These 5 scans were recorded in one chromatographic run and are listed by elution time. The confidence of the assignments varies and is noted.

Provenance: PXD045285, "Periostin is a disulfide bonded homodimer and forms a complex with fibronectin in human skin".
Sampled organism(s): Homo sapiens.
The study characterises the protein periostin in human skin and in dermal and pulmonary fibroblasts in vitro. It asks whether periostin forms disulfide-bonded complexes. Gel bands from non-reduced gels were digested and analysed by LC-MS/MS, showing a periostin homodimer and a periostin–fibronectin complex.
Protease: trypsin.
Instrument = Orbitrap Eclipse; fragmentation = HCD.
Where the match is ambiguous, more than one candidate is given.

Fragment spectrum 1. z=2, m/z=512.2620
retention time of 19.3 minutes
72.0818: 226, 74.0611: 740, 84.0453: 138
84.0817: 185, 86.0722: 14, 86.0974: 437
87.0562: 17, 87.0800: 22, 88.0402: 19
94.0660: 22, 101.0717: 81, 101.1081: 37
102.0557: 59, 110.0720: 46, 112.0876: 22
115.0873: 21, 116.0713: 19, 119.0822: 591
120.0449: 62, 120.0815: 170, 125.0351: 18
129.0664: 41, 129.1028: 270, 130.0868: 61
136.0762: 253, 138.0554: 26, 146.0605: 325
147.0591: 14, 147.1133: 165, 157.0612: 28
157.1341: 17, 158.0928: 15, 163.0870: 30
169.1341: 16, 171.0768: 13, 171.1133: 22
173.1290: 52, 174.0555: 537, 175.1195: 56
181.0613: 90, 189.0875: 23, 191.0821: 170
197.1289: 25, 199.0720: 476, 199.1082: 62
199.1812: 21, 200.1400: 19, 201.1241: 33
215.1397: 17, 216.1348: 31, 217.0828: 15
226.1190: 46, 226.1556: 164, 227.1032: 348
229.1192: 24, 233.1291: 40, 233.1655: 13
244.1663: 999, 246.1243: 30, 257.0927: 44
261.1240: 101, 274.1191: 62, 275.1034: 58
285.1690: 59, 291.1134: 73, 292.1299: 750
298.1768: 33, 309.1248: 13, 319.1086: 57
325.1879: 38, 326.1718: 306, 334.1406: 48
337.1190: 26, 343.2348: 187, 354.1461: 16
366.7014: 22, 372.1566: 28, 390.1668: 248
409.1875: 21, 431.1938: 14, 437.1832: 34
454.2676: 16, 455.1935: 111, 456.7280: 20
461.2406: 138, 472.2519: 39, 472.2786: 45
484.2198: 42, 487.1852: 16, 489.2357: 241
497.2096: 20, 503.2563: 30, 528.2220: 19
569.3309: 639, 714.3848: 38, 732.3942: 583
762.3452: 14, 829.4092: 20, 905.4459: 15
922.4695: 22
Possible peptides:
- TW[Trp->Kynurenin]YPEVPK (very likely, 90%)
Peak assignments:
- imm(V), 72.0818
- a1+, 74.0611
- imm(E-H2O), 84.0453
- imm(K-NH3), 84.0817
- imm(K), 101.1081
- imm(E), 102.0557
- y1-H2O+, 129.1028
- y1-NH3+, 130.0868
- imm(Y), 136.0762
- y1+, 147.1133
- internal VP-CO, 169.1341
- internal VP, 197.1289
- internal PE-CO, 199.1082
- internal EV-CO, 201.1241
- y2-H2O+, 226.1556
- internal PE, 227.1032
- internal EV, 229.1192
- internal YP-CO, 233.1291
- y2+, 244.1663
- internal YP, 261.1240
- b2-H2O+, 274.1191
- y5++, 285.1690
- b2+, 292.1299
- internal PEV, 326.1718
- y3+, 343.2348
- internal W[Trp->Kynurenin]Y, 354.1461
- y6++, 366.7014
- internal YPE-H2O, 372.1566
- internal YPE, 390.1668
- b3-H2O+, 437.1832
- y4-H2O+, 454.2676
- b3+, 455.1935
- y4+, 472.2786
- internal YPEV, 489.2357
- precursor-H2O++, 503.2563
- y5+, 569.3309
- y6-H2O+, 714.3848
- y6+, 732.3942
- b6-H2O+, 762.3452
- y7-NH3+, 905.4459
- y7+, 922.4695

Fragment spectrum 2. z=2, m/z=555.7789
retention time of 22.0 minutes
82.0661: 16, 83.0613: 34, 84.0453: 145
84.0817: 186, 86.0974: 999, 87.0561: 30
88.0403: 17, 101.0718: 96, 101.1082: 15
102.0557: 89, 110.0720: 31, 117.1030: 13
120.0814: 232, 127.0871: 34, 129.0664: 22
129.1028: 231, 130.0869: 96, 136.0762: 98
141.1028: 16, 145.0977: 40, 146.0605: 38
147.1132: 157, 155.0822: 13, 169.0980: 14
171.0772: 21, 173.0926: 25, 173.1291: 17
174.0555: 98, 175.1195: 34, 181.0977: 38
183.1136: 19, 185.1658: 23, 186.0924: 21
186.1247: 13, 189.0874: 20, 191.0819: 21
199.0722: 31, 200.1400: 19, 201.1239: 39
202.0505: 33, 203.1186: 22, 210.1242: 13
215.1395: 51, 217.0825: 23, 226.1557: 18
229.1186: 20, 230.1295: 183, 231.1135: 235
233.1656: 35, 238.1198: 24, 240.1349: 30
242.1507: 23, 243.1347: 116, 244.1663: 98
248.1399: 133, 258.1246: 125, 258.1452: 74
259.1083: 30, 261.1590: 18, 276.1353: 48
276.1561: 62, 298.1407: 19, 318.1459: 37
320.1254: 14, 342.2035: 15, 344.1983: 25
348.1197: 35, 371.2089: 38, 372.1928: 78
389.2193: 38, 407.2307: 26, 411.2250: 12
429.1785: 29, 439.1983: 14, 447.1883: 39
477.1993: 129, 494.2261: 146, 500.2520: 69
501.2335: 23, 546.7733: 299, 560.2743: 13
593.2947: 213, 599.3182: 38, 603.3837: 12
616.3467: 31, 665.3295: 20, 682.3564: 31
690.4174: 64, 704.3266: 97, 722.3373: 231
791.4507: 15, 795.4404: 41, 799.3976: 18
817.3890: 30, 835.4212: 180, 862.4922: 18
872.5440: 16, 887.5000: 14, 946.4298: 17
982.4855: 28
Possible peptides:
- QFLEVW[Dioxidation]EK (very likely, 90%)
Peak assignments:
- imm(E-H2O), 84.0453
- imm(K-NH3), 84.0817
- imm(L/I), 86.0974
- a1+, 101.0718
- imm(K), 101.1082
- imm(E), 102.0557
- imm(F), 120.0814
- y1-H2O+, 129.1028
- y1-NH3+, 130.0869
- y1+, 147.1132
- internal EV-CO, 201.1239
- internal LE-CO, 215.1395
- internal EV, 229.1186
- internal FL-CO, 233.1656
- internal LE, 243.1347
- a2+, 248.1399
- b2-H2O+, 258.1246
- y2-H2O+, 258.1452
- b2-NH3+, 259.1083
- internal FL, 261.1590
- b2+, 276.1353
- y2+, 276.1561
- internal VW[Dioxidation], 318.1459
- internal W[Dioxidation]E-CO, 320.1254
- internal LEV, 342.2035
- internal W[Dioxidation]E, 348.1197
- b3-H2O+, 371.2089
- b3-NH3+, 372.1928
- b3+, 389.2193
- internal EVW[Dioxidation]-H2O, 429.1785
- internal EVW[Dioxidation], 447.1883
- y3-NH3+, 477.1993
- y3+, 494.2261
- b4-H2O+, 500.2520
- b4-NH3+, 501.2335
- precursor-H2O++, 546.7733
- internal LEVW[Dioxidation], 560.2743
- y4+, 593.2947
- b5-H2O+, 599.3182
- y5-H2O+, 704.3266
- y5+, 722.3373
- b6-H2O+, 817.3890
- y6+, 835.4212
- b7-H2O+, 946.4298
- y7+, 982.4855

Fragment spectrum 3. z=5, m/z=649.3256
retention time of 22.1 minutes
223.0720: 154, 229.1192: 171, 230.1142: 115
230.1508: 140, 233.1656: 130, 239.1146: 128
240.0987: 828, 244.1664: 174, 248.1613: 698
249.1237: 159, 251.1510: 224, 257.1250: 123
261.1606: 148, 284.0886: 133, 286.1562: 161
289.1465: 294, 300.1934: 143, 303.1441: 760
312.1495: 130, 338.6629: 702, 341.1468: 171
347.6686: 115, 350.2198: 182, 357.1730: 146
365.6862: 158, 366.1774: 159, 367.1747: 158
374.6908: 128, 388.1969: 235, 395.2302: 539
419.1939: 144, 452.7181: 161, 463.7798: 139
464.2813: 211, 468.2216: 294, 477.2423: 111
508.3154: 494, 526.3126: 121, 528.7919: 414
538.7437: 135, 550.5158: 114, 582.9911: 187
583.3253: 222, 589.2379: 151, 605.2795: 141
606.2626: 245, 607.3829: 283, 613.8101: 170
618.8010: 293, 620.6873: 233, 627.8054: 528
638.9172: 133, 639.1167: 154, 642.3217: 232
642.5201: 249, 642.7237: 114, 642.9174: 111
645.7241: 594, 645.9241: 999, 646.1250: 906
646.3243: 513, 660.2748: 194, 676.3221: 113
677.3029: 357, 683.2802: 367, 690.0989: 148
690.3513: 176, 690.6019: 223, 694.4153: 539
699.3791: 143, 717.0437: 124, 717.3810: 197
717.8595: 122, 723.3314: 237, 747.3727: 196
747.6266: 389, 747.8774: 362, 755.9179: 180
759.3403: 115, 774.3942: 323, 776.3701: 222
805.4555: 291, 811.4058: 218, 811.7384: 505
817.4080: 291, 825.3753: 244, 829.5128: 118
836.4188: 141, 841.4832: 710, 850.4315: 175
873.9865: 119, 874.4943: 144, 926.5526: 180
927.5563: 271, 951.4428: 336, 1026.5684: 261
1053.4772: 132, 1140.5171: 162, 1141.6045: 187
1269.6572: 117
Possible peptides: unassigned

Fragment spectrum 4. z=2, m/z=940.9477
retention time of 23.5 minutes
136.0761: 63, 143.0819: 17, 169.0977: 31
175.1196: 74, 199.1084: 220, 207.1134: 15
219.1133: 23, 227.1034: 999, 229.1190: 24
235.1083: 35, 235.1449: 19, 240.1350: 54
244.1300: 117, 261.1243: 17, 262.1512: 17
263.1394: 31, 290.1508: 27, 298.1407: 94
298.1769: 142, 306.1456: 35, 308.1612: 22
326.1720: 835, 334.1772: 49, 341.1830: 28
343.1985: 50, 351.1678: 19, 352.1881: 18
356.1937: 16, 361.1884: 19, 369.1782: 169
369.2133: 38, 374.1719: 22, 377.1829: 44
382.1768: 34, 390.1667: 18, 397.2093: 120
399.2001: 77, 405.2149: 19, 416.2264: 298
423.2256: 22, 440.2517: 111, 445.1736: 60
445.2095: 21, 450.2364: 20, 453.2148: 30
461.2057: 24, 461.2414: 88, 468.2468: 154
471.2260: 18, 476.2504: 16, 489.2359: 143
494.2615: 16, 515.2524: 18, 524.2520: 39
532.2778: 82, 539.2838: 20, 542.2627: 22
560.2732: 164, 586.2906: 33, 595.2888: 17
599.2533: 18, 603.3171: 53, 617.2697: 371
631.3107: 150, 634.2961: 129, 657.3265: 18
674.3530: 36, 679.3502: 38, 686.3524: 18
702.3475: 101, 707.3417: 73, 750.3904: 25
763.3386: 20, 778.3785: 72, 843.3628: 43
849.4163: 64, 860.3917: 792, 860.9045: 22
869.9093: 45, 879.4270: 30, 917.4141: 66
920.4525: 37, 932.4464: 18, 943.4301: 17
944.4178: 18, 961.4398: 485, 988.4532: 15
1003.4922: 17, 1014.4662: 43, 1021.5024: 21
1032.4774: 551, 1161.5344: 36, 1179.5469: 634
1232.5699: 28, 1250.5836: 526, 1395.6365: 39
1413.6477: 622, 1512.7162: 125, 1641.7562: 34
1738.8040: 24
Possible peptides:
- AAPEVYAFATPEW[Dioxidation]PGSR (very likely, 90%)
Peak assignments:
- imm(Y), 136.0761
- b2+, 143.0819
- internal AP, 169.0977
- y1+, 175.1196
- internal TP, 199.1084
- internal YA-CO, 207.1134
- internal AF, 219.1133
- internal PE, 227.1034
- internal EV, 229.1190
- internal YA, 235.1083
- internal VY-CO, 235.1449
- b3+, 240.1350
- y2+, 262.1512
- internal VY, 263.1394
- internal AFA, 290.1508
- internal APE, 298.1407
- internal PEV-H2O, 308.1612
- internal PEV, 326.1720
- internal VYA, 334.1772
- a4+, 341.1830
- b4-H2O+, 351.1678
- b4+, 369.1782
- internal YAF, 382.1768
- internal APEV, 397.2093
- y4-NH3+, 399.2001
- y4+, 416.2264
- a5+, 440.2517
- internal PEW[Dioxidation], 445.1736
- b5-H2O+, 450.2364
- internal YAFA, 453.2148
- b5+, 468.2468
- internal PEVY, 489.2359
- internal PEVYA, 560.2732
- a6+, 603.3171
- y5-NH3+, 617.2697
- b6+, 631.3107
- y5+, 634.2961
- a7+, 674.3530
- b7+, 702.3475
- internal PEVYAF, 707.3417
- y6+, 763.3386
- y7-NH3+, 843.3628
- b8+, 849.4163
- y7+, 860.3917
- y15-H2O++, 860.9045
- y15++, 869.9093
- b9+, 920.4525
- y8-H2O+, 943.4301
- y8-NH3+, 944.4178
- y8+, 961.4398
- b10-H2O+, 1003.4922
- y9-H2O+, 1014.4662
- b10+, 1021.5024
- y9+, 1032.4774
- y10-H2O+, 1161.5344
- y10+, 1179.5469
- y11-H2O+, 1232.5699
- y11+, 1250.5836
- y12-H2O+, 1395.6365
- y12+, 1413.6477
- y13+, 1512.7162
- y14+, 1641.7562
- y15+, 1738.8040

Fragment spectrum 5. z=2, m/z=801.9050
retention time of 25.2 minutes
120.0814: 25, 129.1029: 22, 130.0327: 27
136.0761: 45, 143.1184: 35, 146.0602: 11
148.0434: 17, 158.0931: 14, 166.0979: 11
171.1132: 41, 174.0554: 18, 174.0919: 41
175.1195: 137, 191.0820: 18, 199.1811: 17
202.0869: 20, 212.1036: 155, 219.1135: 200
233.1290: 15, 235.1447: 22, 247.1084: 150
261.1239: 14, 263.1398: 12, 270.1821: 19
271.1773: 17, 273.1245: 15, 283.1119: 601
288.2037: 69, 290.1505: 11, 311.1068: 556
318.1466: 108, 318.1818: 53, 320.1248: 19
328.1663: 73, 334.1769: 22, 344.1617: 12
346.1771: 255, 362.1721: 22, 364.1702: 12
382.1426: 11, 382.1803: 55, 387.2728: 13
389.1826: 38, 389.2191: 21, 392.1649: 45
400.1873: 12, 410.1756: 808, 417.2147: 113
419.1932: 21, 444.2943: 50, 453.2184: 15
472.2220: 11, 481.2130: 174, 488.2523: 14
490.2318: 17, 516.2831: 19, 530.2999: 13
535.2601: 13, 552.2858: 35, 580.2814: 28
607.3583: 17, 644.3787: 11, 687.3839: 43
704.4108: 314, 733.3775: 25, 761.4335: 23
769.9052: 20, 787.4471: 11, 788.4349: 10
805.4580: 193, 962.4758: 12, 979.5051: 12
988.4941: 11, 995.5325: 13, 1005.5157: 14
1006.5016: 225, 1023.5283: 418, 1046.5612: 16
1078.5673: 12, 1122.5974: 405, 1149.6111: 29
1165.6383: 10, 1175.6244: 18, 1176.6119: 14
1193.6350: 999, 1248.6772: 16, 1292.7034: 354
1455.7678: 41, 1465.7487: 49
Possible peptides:
- M[Oxidation]YVAVW[Dioxidation]TPYGVLR (very likely, 90%)
Peak assignments:
- imm(Y), 136.0761
- internal VA-CO, 143.1184
- y1-NH3+, 158.0931
- internal VA, 171.1132
- y1+, 175.1195
- internal PY-CO, 233.1290
- internal YV-CO, 235.1447
- b2-CH4SO+, 247.1084
- internal PY, 261.1239
- internal YV, 263.1398
- internal VAV, 270.1821
- y2-NH3+, 271.1773
- a2+, 283.1119
- y2+, 288.2037
- internal VW[Dioxidation]-CO, 290.1505
- b2+, 311.1068
- internal VW[Dioxidation], 318.1466
- internal W[Dioxidation]T, 320.1248
- internal YVA, 334.1769
- internal TPY-H2O, 344.1617
- b3-CH4SO+, 346.1771
- internal TPY, 362.1721
- a3+, 382.1803
- y3+, 387.2728
- internal AVW[Dioxidation], 389.1826
- b3-H2O+, 392.1649
- b3+, 410.1756
- b4-CH4SO+, 417.2147
- internal VW[Dioxidation]T, 419.1932
- y4+, 444.2943
- a4+, 453.2184
- b4+, 481.2130
- internal VAVW[Dioxidation], 488.2523
- internal AVW[Dioxidation]T, 490.2318
- b5-CH4SO+, 516.2831
- internal PYGVL, 530.2999
- a5+, 552.2858
- b5+, 580.2814
- y5+, 607.3583
- y6-NH3+, 687.3839
- y6+, 704.4108
- precursor-CH4SO++, 769.9052
- y7-H2O+, 787.4471
- y7-NH3+, 788.4349
- y7+, 805.4580
- y8-H2O+, 1005.5157
- y8-NH3+, 1006.5016
- y8+, 1023.5283
- y9+, 1122.5974
- y10-H2O+, 1175.6244
- y10-NH3+, 1176.6119
- y10+, 1193.6350
- y11+, 1292.7034
- y12+, 1455.7678